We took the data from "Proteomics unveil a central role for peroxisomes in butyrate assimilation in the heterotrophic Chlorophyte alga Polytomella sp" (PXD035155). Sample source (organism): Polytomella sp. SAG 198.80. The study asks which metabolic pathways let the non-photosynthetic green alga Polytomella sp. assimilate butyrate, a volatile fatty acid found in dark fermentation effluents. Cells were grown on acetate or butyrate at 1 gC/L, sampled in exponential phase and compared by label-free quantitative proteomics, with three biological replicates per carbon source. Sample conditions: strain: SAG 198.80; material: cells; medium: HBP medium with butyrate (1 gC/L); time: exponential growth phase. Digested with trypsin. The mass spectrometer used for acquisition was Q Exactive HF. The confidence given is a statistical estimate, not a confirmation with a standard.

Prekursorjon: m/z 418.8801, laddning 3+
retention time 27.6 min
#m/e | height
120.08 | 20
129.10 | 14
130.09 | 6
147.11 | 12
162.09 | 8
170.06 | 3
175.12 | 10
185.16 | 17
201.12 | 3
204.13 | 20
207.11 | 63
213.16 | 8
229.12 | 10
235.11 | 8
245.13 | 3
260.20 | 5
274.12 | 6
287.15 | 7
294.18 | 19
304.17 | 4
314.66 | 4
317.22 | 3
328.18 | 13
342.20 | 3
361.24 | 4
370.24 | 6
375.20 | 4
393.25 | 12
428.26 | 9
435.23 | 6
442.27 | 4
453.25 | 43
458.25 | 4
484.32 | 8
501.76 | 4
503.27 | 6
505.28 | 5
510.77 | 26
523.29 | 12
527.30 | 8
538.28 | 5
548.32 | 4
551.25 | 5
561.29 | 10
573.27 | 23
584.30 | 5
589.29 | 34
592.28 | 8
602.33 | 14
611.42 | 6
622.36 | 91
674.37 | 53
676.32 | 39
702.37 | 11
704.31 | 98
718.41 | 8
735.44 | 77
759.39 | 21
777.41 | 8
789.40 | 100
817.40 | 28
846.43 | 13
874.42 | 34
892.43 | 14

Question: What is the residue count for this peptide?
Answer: Peptide length = 11 residues.

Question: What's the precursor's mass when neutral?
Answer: With 1.00728 as the proton mass, (m/z − 1.00728) × 3 = 1253.618 Da.

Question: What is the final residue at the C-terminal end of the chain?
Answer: The residue is lysine (K).

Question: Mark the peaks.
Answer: immonium F (120.08); y1-H2O (129.10); y1-NH3 (130.09); y1 (147.11); y2 (204.13); a2 (207.11); b2 (235.11); y3 (317.22); y8++ (453.25); internal FRPG (458.25); y9-H2O++ (501.76); y5 (505.28); y9++ (510.77); y10++ (584.30); y6 (602.33)

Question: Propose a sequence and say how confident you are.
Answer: SFDFRPGMIGK
Match probability: 99%
Runners-up: nothing close

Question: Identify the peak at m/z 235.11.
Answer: For m/z 235.11, the assignment is b2: the first 2 residues (SF), charge 1+.

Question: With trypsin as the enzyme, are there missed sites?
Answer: No.

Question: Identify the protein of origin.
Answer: S-adenosylmethionine synthase (PPAR00522_LOCUS7771, A0A7S0YBR9, Polytomella parva), residues 343 to 353.

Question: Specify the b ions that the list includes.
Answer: b2.